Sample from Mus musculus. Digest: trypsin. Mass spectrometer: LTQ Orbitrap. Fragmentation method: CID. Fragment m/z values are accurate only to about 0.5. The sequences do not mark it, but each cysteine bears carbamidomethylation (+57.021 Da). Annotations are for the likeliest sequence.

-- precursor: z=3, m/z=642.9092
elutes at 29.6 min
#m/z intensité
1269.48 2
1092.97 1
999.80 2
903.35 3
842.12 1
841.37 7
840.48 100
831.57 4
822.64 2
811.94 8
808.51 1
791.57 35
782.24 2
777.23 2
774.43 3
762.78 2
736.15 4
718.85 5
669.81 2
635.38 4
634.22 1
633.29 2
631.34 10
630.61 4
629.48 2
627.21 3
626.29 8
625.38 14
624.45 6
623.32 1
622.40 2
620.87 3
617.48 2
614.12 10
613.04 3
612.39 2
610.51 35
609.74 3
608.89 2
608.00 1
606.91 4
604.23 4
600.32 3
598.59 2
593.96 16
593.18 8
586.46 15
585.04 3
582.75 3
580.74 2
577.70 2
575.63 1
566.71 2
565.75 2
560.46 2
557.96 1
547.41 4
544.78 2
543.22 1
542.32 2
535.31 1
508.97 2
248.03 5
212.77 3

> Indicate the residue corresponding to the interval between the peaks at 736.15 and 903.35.
The gap equals 167.20 and corresponds to serine (S) with phosphorylation, which has a residue mass of 167.00.

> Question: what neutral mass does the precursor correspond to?
1925.706 Da, which is the difference m/z − 1.00728 multiplied by 3.

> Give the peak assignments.
| m/z | ion |
|---|---|
| 736.15 | y7 |
| 903.35 | y8 |
| 635.38 | y11^2 |
| 718.85 | y12^2 |
| 840.48 | y15^2 |
| 614.12 | y16^3 |
| 248.03 | b2 |
| 586.46 | y11-H3PO4^2 |
| 669.81 | y12-H3PO4^2 |
| 774.43 | y13-H2O^2 |
| 791.57 | y15-H3PO4^2 |
| 547.41 | b10-H3PO4^2 |
| 811.94 | b14^2 or y14^2 |
| 610.51 | parent-H3PO4^3 |

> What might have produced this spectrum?
SCGGES(ph)PRLS(ph)PCSSTGK
Probability: 98%
Lower-ranked matches: none found

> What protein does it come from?
CRK SH3-binding GNRP (Rapgef1, Q3UHC1), residues 355 to 371.

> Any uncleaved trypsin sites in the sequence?
Count: 1. Location: after R8.

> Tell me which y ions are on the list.
y7, y8, y11, y12, y15 and y16.